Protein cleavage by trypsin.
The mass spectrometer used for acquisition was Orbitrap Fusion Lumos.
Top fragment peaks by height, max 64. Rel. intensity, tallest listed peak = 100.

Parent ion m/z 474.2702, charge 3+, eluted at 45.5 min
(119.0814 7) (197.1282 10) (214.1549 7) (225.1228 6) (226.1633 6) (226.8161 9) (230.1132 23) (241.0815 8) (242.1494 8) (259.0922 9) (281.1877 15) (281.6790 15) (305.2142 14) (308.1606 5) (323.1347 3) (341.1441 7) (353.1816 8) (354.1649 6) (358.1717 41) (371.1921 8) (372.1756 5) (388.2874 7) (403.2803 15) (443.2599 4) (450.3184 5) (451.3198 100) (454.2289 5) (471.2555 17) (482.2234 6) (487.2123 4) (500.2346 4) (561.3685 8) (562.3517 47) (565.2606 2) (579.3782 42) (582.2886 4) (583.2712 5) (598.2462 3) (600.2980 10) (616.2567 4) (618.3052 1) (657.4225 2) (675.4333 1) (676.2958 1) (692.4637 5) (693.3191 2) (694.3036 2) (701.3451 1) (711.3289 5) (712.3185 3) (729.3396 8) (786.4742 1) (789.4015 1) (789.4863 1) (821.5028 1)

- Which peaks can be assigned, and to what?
  y1 at 451.3198; y1²⁺ at 226.1633; y2 at 579.3782; y3 at 692.4637; y4 at 821.5028; b2 at 230.1132; b3 at 358.1717; b4 at 471.2555; b5 at 600.2980; b6 at 729.3396; y2-H2O at 561.3685; y2-NH3 at 562.3517; y2-NH3²⁺ at 281.6790; y3-NH3 at 675.4333; b3-NH3 at 341.1441; b4-NH3 at 454.2289; b5-H2O at 582.2886; b5-NH3 at 583.2712; b6-H2O at 711.3289; b6-NH3 at 712.3185; a4 at 443.2599; a6 at 701.3451; int. QI-CO at 214.1549; int. EE-H2O at 241.0815; int. QI at 242.1494; int. EE at 259.0922; int. QIE-H2O at 353.1816; int. IEE-H2O at 354.1649; int. QIE at 371.1921; int. IEE at 372.1756; int. QIEE at 500.2346; tag ion at 305.2142

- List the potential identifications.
  TQQIEELQK(tmtpro)
Certainty: confident

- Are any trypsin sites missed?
  None present.

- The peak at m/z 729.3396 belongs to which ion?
  m/z 729.3396 is due to b6, that is, the first 6 residues (TQQIEE), charge 1+.

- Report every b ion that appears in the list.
  b2, b3, b4, b5 and b6.